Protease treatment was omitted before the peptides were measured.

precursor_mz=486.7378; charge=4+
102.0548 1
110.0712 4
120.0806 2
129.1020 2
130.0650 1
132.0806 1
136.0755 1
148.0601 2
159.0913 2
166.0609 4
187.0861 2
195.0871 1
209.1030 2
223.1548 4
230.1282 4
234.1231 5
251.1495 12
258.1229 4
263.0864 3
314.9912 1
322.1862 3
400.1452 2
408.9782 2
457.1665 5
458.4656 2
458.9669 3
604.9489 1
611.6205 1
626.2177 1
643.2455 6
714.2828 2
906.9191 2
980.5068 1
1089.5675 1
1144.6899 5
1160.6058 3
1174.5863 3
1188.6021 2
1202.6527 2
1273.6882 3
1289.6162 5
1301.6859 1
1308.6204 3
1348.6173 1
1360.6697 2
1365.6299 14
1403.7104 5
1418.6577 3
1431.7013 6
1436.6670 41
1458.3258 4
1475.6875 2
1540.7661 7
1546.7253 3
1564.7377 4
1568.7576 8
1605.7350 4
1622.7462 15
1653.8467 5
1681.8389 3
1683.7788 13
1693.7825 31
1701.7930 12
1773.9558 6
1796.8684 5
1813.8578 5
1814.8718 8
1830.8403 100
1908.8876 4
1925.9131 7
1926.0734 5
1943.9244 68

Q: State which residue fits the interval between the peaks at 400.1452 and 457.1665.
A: They sit 57.0213 apart, and that matches glycine (G) (residue mass 57.0215).

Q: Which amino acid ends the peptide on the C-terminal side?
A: E = glutamate.

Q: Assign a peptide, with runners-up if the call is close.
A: LHAWAGYRKFAWGHDE
Probability correct: 0.99
Other possibilities: none in contention

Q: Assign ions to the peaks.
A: 102.0548 imm. E; 110.0712 imm. H; 120.0806 imm. F; 136.0755 imm. Y; 148.0601 y1; 159.0913 imm. W; 195.0871 GH internal; 209.1030 HA internal; 223.1548 a2; 230.1282 AW-28 internal; 251.1495 b2; 258.1229 AW internal; 263.0864 y2; 322.1862 b3; 400.1452 y3; 457.1665 y4; 458.4656 y15^4; 643.2455 y5; 714.2828 y6; 906.9191 y15-18^2; 1273.6882 a11; 1301.6859 b11; 1308.6204 y10; 1365.6299 y11; 1418.6577 y12-18; 1436.6670 y12; 1622.7462 y13; 1653.8467 a14; 1681.8389 b14; 1693.7825 y14; 1796.8684 b15; 1830.8403 y15; 1943.9244 prec